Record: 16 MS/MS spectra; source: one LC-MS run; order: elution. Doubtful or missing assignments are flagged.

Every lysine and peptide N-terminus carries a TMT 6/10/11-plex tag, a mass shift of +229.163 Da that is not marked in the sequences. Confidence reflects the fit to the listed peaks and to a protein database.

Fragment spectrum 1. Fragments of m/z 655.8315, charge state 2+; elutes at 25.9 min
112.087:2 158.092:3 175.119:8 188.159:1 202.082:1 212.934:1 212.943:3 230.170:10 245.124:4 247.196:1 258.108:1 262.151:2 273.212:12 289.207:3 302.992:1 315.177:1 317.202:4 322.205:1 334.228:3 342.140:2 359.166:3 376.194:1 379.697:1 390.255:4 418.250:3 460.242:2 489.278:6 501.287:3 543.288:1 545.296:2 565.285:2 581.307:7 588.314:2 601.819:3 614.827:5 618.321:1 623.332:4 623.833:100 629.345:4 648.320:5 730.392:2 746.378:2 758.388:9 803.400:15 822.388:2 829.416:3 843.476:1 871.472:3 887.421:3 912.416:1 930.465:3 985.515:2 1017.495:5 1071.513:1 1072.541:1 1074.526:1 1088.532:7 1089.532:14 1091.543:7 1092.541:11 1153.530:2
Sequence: STM(ox)QELNSR
Certainty: confident, 99%
Ions assigned:
112.087 imm. R-NH3
158.092 y1-NH3
175.119 y1
230.170 intact tag
245.124 y2-NH3
262.151 y2
289.207 a1
317.202 b1
359.166 y3-NH3
376.194 y3
390.255 a2
418.250 b2
489.278 y4
501.287 b3-CH4SO
565.285 b3
618.321 y5
623.833 precursor-CH4SO++
629.345 b4-CH4SO
746.378 y6
758.388 b5-CH4SO
822.388 b5
829.416 y7-CH4SO
871.472 b6-CH4SO
930.465 y8-CH4SO
985.515 b7-CH4SO
1072.541 b8-CH4SO

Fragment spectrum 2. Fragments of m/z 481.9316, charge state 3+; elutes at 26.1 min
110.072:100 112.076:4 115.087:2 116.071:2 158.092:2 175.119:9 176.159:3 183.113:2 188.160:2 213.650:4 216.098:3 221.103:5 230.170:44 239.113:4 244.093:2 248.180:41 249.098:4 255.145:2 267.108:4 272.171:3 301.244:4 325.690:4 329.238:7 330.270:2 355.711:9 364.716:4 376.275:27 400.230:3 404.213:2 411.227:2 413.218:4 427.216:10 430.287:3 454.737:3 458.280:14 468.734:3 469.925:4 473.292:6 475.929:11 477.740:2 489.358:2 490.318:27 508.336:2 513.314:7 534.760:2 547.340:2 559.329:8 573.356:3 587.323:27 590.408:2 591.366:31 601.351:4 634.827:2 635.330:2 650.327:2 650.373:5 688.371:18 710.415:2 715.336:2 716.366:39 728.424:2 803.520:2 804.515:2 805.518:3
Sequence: VEEEHTNK
Certainty: confident, 99%
Ions assigned:
110.072 imm. H
216.098 TN internal
221.103 HT-H2O internal
230.170 intact tag
239.113 HT internal
249.098 EH-H2O internal
267.108 EH internal
301.244 a1
329.238 b1
355.711 y4-H2O++
364.716 y4++
376.275 y1
427.216 b5++
430.287 a2
458.280 b2
468.734 b6-H2O++
473.292 y2-NH3
475.929 precursor-H2O+++
477.740 b6++
490.318 y2
534.760 b7++
559.329 a3
573.356 y3-H2O
587.323 b3
591.366 y3
688.371 a4
710.415 y4-H2O
716.366 b4
728.424 y4

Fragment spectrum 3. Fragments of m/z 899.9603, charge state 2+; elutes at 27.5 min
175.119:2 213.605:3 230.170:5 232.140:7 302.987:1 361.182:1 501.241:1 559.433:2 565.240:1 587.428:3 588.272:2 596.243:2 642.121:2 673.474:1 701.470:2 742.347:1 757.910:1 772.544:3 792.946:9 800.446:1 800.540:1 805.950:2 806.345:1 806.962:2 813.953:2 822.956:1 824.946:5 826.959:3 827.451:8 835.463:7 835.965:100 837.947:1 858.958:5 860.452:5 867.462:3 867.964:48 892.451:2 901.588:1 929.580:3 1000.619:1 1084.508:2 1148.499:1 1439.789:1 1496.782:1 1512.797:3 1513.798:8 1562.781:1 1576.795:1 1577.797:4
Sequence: KNVEAM(ox)SGM(ox)EGR
Certainty: probable, 90%
Ions assigned:
175.119 y1
230.170 intact tag
232.140 y2
361.182 y3
501.241 y5-CH4SO
559.433 a1
565.240 y5
587.428 b1
588.272 y6-CH4SO
673.474 a2
701.470 b2
772.544 a3
800.540 b3
806.345 y8-CH4SO
867.964 precursor-CH4SO++
901.588 a4
929.580 b4
1000.619 b5
1148.499 y11-CH4SO

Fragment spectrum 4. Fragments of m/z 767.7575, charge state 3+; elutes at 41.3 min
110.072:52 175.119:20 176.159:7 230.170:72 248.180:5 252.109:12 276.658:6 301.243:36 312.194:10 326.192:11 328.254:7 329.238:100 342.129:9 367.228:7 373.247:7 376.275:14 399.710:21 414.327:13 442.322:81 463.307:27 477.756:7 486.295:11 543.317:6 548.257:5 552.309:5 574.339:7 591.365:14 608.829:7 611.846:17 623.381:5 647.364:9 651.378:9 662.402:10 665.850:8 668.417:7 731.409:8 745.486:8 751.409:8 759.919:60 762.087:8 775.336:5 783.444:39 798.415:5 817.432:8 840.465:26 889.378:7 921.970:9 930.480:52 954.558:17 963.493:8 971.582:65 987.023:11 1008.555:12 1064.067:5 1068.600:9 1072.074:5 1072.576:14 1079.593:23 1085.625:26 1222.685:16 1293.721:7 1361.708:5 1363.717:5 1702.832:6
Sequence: VIPEDGPAAHNPENVKR
Certainty: confident, 99%
Ions assigned:
110.072 imm. H
175.119 y1
230.170 intact tag
252.109 HN internal
301.243 a1
329.238 b1
342.129 PED internal
373.247 y4++
414.327 a2
442.322 b2
486.295 y6++
543.317 y7++
608.829 b10++
611.846 y8++
647.364 y9++
665.850 b11++
668.417 b4
731.409 y11++
745.486 y4
751.409 y12-NH3++
759.919 y12++
762.087 precursor-NH3+++
783.444 b5
817.432 y13++
840.465 b6
921.970 y15-NH3++
930.480 y15++
954.558 y6-NH3
971.582 y6
987.023 y16++
1008.555 b8
1068.600 y7-NH3
1079.593 b9
1085.625 y7
1222.685 y8
1293.721 y9
Looks chimeric with: HQGVM(ox)VGM(ox)GQKDSYVGDEAQSK, charge 4, m/z 768.39; its peaks: y1 376.275, y2 463.307, b3 552.309, y3 591.365, b4 651.378, y4 662.402, b5 798.415, y7 963.493

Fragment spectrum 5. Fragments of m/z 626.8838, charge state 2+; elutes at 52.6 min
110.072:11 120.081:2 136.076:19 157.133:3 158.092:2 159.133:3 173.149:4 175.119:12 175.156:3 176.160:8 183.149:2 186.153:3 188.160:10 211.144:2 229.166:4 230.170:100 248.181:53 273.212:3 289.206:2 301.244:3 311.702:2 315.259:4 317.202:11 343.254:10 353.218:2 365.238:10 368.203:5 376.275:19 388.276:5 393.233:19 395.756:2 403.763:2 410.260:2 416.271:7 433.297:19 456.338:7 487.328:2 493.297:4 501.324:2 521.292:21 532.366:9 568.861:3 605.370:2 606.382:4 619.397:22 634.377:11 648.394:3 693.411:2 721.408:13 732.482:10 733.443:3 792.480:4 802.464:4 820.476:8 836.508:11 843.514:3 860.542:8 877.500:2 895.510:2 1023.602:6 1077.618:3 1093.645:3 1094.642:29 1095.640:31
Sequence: YQLSVGK
Certainty: confident, 99%
Ions assigned:
136.076 imm. Y
230.170 intact tag
365.238 a1
376.275 y1
393.233 b1
416.271 y2-NH3
433.297 y2
493.297 a2
521.292 b2
532.366 y3
606.382 a3
619.397 y4
634.377 b3
693.411 a4
721.408 b4
732.482 y5
792.480 a5
802.464 b5-H2O
820.476 b5
843.514 y6-NH3
860.542 y6
877.500 b6

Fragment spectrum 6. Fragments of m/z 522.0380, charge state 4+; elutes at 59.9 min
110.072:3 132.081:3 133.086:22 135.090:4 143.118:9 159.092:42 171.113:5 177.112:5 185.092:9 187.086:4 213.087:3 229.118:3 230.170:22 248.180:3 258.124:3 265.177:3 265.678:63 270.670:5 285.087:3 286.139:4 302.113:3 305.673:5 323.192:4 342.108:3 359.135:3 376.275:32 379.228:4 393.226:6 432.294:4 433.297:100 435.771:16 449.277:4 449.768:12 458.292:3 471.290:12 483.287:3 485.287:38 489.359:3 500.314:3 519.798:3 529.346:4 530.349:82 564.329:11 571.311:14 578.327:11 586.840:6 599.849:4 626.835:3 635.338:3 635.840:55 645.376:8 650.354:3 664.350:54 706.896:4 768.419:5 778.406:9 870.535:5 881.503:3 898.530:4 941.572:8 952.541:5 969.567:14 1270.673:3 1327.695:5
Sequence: NRPTSIAWDGLDPGK
Certainty: confident, 99%
Ions assigned:
143.118 GL-CO internal
159.092 imm. W
171.113 GL internal
185.092 DP-CO internal
213.087 DP internal
229.118 LD internal
230.170 intact tag
258.124 AW internal
265.678 y3++
286.139 PTS internal
302.113 WD internal
323.192 y4++
359.135 WDG internal
376.275 y1
393.226 b5++
433.297 y2
449.768 b6++
483.287 b2-NH3
485.287 b7++
500.314 b2
530.349 y3
578.327 b8++
626.835 b9-H2O++
635.840 b9++
645.376 y4
664.350 b10++
768.419 b5-NH3
778.406 b12++
870.535 a6
881.503 b6-NH3
898.530 b6
941.572 a7
952.541 b7-NH3
969.567 b7
1270.673 b9
1327.695 b10

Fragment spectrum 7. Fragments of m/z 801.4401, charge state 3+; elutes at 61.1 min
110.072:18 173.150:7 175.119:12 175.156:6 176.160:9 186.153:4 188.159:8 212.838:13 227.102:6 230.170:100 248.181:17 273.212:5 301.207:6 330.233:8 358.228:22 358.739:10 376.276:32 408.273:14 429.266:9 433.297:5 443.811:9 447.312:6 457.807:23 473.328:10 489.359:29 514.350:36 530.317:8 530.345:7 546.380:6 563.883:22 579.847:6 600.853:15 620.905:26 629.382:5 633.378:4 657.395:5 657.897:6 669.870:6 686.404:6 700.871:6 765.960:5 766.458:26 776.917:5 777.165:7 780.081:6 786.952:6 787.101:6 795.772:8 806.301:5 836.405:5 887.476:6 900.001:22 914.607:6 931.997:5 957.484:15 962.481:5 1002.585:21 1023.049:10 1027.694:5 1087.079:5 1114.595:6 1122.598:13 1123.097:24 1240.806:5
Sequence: QATVGDVNTERPGMLDLK
Certainty: confident, 99%
Ions assigned:
230.170 intact tag
330.233 a1
358.228 b1
376.276 y1
429.266 b2
489.359 y2
530.317 b3
579.847 y8++
629.382 b4
686.404 b5
700.871 b11++
795.772 precursor-NH3+++
887.476 y14++
957.484 b16++
1002.585 y7
1023.049 y17++

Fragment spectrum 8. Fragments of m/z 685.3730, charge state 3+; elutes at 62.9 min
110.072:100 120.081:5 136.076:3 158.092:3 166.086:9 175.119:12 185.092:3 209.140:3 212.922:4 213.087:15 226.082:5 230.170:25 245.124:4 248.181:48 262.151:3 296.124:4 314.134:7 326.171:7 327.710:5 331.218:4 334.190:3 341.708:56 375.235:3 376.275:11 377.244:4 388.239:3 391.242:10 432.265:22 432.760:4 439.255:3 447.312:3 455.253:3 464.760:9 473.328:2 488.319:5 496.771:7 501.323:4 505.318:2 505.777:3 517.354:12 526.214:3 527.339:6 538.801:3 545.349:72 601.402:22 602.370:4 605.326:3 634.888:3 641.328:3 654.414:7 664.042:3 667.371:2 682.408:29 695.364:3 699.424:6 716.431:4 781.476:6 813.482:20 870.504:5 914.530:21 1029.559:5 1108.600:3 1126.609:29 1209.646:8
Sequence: TTIHVM(ox)PDTPDILLSR
Certainty: confident, 99%
Ions assigned:
110.072 imm. H
158.092 y1-NH3
175.119 y1
185.092 PD-CO internal
213.087 PD internal
230.170 intact tag
245.124 y2-NH3
262.151 y2
296.124 PDT-H2O internal
314.134 PDT internal
326.171 PDI internal
331.218 b1
341.708 b4++
375.235 y3
391.242 b5++
432.265 b2
439.255 PDIL internal
464.760 b6++
488.319 y4
517.354 a3
526.214 PDTPD internal
527.339 b3-H2O
545.349 b3
601.402 y5
654.414 a4
664.042 precursor-CH4SO+++
682.408 b4
716.431 y6
781.476 b5
813.482 y7
914.530 y8
1029.559 y9
1108.600 y10-H2O
1126.609 y10
1209.646 y11-CH4SO

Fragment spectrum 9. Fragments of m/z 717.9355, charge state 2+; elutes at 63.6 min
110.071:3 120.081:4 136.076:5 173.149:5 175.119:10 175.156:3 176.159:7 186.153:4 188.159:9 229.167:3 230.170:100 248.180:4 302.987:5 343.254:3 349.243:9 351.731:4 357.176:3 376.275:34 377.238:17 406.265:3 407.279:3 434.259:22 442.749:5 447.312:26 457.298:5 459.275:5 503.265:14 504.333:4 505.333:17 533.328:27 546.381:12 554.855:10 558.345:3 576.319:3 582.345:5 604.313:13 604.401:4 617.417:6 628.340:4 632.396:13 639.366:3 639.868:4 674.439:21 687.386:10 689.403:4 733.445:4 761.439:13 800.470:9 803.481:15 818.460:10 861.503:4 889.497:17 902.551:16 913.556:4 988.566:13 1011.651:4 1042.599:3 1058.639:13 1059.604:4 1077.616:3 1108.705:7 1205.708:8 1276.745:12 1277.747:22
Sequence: FGVVEGAVAK
Certainty: confident, 99%
Ions assigned:
120.081 imm. F
230.170 intact tag
349.243 a1
357.176 VEGA internal
376.275 y1
377.238 b1
406.265 a2
434.259 b2
447.312 y2
505.333 a3
533.328 b3
546.381 y3
604.401 a4
617.417 y4
632.396 b4
674.439 y5
733.445 a5
761.439 b5
803.481 y6
818.460 b6
861.503 a7
889.497 b7
902.551 y7
988.566 b8
1058.639 y9
1059.604 b9
Looks chimeric with: TQVELLEPPTPALKR, charge 3, m/z 717.43; its peaks: y1 175.119, b2 459.275, b3 558.345, b4 687.386, b5 800.470, b6 913.556, y7 1011.651, b7 1042.599, y8 1108.705

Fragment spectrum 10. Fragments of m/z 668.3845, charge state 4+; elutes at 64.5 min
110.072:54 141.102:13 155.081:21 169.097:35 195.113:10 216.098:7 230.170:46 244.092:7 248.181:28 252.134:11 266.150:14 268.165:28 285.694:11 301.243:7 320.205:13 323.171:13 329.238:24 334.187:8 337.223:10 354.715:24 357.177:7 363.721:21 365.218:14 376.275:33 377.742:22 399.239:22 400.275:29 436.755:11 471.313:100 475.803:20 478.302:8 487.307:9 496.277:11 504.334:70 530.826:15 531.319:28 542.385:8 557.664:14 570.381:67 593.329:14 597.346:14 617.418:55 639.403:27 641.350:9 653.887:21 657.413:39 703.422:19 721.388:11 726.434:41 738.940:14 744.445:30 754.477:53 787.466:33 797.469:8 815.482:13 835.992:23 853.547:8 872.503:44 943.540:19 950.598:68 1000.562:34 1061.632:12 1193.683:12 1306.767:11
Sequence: VAAVSSAGAGPPAVLDQPVHIQK
Certainty: confident, 99%
Ions assigned:
110.072 imm. H
141.102 PA-CO internal
155.081 GP internal
169.097 PA internal
195.113 PP internal
216.098 SAG internal
230.170 intact tag
244.092 DQ internal
252.134 GPP internal
266.150 PPA internal
268.165 PAV internal
301.243 a1
323.171 AGPP internal
329.238 b1
334.187 PVH internal
357.177 LDQ internal
365.218 PPAV internal
376.275 y1
377.742 y4++
400.275 b2
471.313 b3
475.803 y6++
478.302 PPAVL internal
487.307 y2-NH3
496.277 PAVLD internal
504.334 y2
531.319 y7-NH3++
542.385 a4
557.664 y13+++
570.381 b4
593.329 PPAVLD internal
597.346 y8++
617.418 y3
639.403 b5-H2O
653.887 y9++
657.413 b5
703.422 y10++
726.434 b6-H2O
738.940 y11++
744.445 b6
754.477 y4
787.466 y12++
797.469 b7-H2O
815.482 b7
835.992 y13++
853.547 y5
872.503 b8
943.540 b9
950.598 y6
1000.562 b10
1061.632 y7-NH3
1193.683 y8
1306.767 y9

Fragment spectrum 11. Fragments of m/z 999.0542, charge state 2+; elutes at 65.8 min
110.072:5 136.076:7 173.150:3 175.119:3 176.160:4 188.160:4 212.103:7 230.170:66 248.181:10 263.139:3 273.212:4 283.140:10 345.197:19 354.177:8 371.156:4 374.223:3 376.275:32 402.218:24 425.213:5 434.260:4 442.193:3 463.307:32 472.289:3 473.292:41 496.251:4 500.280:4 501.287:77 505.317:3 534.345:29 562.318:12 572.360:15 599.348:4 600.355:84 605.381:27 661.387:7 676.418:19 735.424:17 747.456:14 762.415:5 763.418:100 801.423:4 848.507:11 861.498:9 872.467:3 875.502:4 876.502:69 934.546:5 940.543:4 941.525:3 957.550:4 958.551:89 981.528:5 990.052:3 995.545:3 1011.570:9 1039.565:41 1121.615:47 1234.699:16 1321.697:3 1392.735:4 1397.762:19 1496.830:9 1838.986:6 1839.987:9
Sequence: DGVVYIYPNAAAASK
Certainty: confident, 99%
Ions assigned:
136.076 imm. Y
212.103 PN internal
230.170 intact tag
263.139 VY internal
283.140 PNA internal
345.197 b1
354.177 PNAA internal
374.223 a2
376.275 y1
402.218 b2
425.213 PNAAA internal
463.307 y2
473.292 a3
496.251 PNAAAA internal
501.287 b3
534.345 y3
572.360 a4
600.355 b4
605.381 y4
676.418 y5
735.424 a5
747.456 y6
763.418 b5
848.507 a6
861.498 y7
876.502 b6
940.543 y8-H2O
941.525 y8-NH3
958.551 y8
990.052 precursor-H2O++
1011.570 a7
1039.565 b7
1121.615 y9
1234.699 y10
1321.697 b10
1392.735 b11
1397.762 y11
1496.830 y12

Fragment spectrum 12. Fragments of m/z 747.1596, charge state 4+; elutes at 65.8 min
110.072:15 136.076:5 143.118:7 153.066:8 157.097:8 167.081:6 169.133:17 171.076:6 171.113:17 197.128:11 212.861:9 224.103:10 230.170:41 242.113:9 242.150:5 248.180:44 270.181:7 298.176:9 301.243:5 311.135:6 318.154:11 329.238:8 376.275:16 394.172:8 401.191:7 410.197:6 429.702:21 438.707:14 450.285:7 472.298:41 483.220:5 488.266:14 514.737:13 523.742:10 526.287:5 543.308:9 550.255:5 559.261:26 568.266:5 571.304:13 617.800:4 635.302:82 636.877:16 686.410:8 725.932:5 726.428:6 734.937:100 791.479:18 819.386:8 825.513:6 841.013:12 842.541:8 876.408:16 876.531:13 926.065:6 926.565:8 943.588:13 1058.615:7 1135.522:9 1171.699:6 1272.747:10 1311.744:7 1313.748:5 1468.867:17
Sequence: NSGM(ox)PSGSTAVAVLPVTLDTPVNRK
Certainty: confident, 99%
Ions assigned:
143.118 AV-CO internal
169.133 PV-CO internal
171.113 AV internal
197.128 PV internal
224.103 PSG-H2O internal
230.170 intact tag
242.113 PSG internal
242.150 AVA internal
270.181 VAV internal
298.176 PVT internal
376.275 y1
472.298 y6++
488.266 b3
526.287 PVTLD internal
571.304 b4-CH4SO
635.302 b4
636.877 y9++
686.410 y10++
725.932 y11-H2O++
726.428 y11-NH3++
734.937 y11++
791.479 y12++
819.386 b6
825.513 y5-NH3
841.013 y13++
842.541 y5
876.408 b7
876.531 y14++
926.065 y15++
926.565 y6-NH3
943.588 y6
1058.615 y7
1135.522 b10
1171.699 y8
1272.747 y9
1468.867 y11

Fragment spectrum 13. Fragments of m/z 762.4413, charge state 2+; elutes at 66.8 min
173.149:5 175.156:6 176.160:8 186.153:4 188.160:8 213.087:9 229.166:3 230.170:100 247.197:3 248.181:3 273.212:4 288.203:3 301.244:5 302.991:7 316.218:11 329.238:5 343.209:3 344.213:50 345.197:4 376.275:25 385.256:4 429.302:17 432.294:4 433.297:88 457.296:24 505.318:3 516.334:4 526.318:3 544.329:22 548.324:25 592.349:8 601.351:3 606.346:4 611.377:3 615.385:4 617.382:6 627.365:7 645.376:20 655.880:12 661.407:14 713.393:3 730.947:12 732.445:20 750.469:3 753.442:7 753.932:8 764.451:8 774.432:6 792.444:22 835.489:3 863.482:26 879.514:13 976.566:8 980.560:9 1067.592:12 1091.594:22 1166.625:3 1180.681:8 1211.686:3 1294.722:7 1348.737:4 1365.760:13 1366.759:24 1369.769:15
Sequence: DTQSILFGGK
Certainty: likely, 65%
Also possible: HPITNAIDGK (unlikely, 15%)
The fragments do not clearly separate these candidates.
Ions assigned, assuming the first:
230.170 intact tag
345.197 b1
376.275 y1
433.297 y2
750.469 y5
753.442 precursor-H2O++
753.932 precursor-NH3++
1091.594 b8

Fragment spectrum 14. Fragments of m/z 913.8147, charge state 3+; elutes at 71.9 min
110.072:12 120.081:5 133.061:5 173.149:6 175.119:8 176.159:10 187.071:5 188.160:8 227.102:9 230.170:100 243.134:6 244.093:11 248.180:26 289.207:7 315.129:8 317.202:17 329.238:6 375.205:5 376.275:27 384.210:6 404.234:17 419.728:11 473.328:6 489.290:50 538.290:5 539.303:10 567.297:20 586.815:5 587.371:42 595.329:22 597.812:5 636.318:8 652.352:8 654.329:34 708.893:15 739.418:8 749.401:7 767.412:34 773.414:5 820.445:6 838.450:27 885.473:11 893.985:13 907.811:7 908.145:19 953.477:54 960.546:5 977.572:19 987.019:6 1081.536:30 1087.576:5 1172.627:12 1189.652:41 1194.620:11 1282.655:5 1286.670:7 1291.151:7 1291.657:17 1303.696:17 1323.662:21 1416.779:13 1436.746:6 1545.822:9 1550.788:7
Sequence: SSYSLADQLELNPDFSRPNK
Certainty: confident, 99%
Ions assigned:
120.081 imm. F
187.071 AD internal
230.170 intact tag
243.134 LE internal
244.093 DQ internal
289.207 a1
315.129 ADQ internal
317.202 b1
376.275 y1
404.234 b2
489.290 y6++
538.290 y7-NH3++
539.303 a3
567.297 b3
586.815 y8-NH3++
587.371 y3
595.329 y8++
636.318 b4-H2O
652.352 y9++
654.329 b4
708.893 y10++
739.418 a5
749.401 b5-H2O
767.412 b5
773.414 y11++
820.445 b6-H2O
838.450 b6
885.473 y13-NH3++
893.985 y13++
907.811 precursor-H2O+++
908.145 precursor-NH3+++
953.477 b7
960.546 y6-NH3
977.572 y6
987.019 y15++
1081.536 b8
1172.627 y8-NH3
1189.652 y8
1194.620 b9
1286.670 y9-NH3
1303.696 y9
1323.662 b10
1416.779 y10
1436.746 b11
1545.822 y11
1550.788 b12

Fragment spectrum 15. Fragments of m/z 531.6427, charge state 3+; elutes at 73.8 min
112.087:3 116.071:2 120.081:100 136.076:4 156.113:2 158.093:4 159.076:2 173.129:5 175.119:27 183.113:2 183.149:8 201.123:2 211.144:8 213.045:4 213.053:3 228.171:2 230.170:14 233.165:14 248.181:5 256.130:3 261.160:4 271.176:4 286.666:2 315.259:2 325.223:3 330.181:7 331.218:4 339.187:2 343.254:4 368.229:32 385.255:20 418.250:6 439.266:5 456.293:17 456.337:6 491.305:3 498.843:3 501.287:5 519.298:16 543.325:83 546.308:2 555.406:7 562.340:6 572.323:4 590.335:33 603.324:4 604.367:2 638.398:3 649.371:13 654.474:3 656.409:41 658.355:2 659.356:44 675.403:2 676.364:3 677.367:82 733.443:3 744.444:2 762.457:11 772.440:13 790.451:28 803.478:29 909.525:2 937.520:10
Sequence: TSTASIFLSAPLR
Certainty: confident, 99%
Ions assigned:
112.087 imm. R-NH3
120.081 imm. F
158.093 y1-NH3
159.076 AS internal
173.129 SI-CO internal
175.119 y1
183.113 SI-H2O internal
183.149 PL-CO internal
201.123 SI internal
211.144 PL internal
230.170 intact tag
233.165 IF-CO internal
256.130 SAP internal
261.160 IF internal
271.176 y2-NH3
331.218 b1
368.229 y3-NH3
385.255 y3
418.250 b2
439.266 y4-NH3
456.293 y4
491.305 a3
501.287 b3-H2O
519.298 b3
543.325 y5
562.340 a4
572.323 b4-H2O
590.335 b4
638.398 y6-H2O
649.371 a5
656.409 y6
659.356 b5-H2O
677.367 b5
762.457 a6
772.440 b6-H2O
790.451 b6
803.478 y7
909.525 a7
937.520 b7

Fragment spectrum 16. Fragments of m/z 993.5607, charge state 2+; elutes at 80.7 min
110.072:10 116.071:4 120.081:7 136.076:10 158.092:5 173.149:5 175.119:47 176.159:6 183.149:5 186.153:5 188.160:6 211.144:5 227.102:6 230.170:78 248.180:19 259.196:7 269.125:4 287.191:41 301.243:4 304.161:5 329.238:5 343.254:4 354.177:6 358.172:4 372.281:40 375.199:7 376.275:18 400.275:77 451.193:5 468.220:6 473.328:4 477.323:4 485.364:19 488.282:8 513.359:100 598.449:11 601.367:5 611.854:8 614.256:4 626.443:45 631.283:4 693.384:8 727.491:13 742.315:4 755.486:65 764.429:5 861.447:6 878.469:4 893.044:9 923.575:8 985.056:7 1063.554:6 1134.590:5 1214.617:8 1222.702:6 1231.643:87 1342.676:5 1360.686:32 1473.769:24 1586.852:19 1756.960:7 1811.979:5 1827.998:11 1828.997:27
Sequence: GLLIEPAANNYLLAER
Certainty: confident, 99%
Ions assigned:
136.076 imm. Y
158.092 y1-NH3
175.119 y1
227.102 EP internal
230.170 intact tag
259.196 a1
287.191 b1
304.161 y2
354.177 PAAN internal
358.172 y3-NH3
372.281 a2
375.199 y3
400.275 b2
468.220 PAANN internal
485.364 a3
488.282 y4
513.359 b3
598.449 a4
601.367 y5
626.443 b4
631.283 PAANNY internal
727.491 a5
755.486 b5
764.429 y6
861.447 y7-NH3
878.469 y7
923.575 b7
985.056 precursor-NH3++
1063.554 y9
1134.590 y10
1214.617 y11-NH3
1222.702 b10
1231.643 y11
1342.676 y12-H2O
1360.686 y12
1473.769 y13
1586.852 y14

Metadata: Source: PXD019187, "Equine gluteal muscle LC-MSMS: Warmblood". Species sampled: Equus caballus. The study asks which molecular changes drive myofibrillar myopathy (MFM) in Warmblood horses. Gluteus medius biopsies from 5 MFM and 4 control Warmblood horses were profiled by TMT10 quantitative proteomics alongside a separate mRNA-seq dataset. Experimental condition: strain: Warmblood; material: gluteus medius muscle; mixed groups: myofibrillar myopathy and control horses in one TMT10 set; extract: RIPA buffer protein extract, tryptic peptides. Cleavage enzyme: trypsin. The instrument in this experiment was Q Exactive HF.